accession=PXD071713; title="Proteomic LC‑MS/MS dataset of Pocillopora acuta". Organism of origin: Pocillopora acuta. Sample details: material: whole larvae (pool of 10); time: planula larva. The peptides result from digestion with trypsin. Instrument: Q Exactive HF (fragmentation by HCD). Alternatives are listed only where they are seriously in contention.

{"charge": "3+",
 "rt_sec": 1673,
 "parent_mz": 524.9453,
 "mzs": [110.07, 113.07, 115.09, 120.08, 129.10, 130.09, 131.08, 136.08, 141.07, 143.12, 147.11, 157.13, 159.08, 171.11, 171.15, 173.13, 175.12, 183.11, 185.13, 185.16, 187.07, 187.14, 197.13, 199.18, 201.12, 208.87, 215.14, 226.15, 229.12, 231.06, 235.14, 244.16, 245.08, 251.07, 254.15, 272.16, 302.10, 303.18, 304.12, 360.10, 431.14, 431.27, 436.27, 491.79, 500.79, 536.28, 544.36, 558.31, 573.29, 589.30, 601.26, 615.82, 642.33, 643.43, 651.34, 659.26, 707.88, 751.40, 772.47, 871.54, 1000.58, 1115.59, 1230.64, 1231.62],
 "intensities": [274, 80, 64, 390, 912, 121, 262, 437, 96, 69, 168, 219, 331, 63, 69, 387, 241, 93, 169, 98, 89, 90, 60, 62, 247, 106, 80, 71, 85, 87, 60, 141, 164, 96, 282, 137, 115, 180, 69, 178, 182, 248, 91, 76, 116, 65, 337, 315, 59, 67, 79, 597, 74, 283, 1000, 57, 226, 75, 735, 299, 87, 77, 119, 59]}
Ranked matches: {"ASLADDEVEVLKQR": "confident, 99%"}
Mods: none
Molecular formula: C66H113N19O25
Calculated monoisotopic mass: 1571.8155 Da
Mass error: -0.9 ppm
Backbone bonds with an ion: 13 of 13
Assigned peaks: 651.34 is y11++, 772.47 is y6, 615.82 is y10++, 173.13 is internal SL-CO, 544.36 is y4, 159.08 is b2, 558.31 is y9++, 871.54 is y7, 643.43 is y5, 254.15 is b3-H2O, 131.08 is a2, 431.27 is y3, 201.12 is internal SL, 175.12 is y1, 707.88 is y12++, 157.13 is internal LA-CO, 431.14 is internal ADDE, 303.18 is y2, 360.10 is internal DDE, 185.13 is internal LA, 245.08 is internal DE, 244.16 is a3, 272.16 is b3, 1230.64 is y10, 500.79 is y8++, 302.10 is internal ADD, 141.07 is b2-H2O, 183.11 is internal SL-H2O, 436.27 is y7++, 187.07 is internal AD, 1000.58 is y8, 231.06 is internal DD, 229.12 is internal EV, 491.79 is y8-H2O++, 751.40 is y13++, 642.33 is y11-H2O++